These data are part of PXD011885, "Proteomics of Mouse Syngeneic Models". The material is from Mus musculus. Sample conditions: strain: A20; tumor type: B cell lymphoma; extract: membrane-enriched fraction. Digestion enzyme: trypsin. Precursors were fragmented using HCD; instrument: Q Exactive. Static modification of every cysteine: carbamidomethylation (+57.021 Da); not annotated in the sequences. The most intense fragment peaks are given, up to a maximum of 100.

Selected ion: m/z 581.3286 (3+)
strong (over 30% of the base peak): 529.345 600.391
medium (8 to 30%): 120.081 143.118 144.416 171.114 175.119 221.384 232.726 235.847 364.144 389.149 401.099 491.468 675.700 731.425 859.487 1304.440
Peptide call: VAEGVNSLLQMAGLLAR, probability 90%
Molecular formula: C75H132N22O23S
Theoretical neutral mass: 1740.9556 Da
Precursor mass error: +4.8 ppm
Backbone bonds with an ion: 6 of 16
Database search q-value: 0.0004
Organism: Mus musculus
Ions assigned:
- 175.119: y1
- 529.345: y5
- 600.391: y6
- 731.425: y7
- 859.487: y8
- 171.114: b2
- 143.118: a2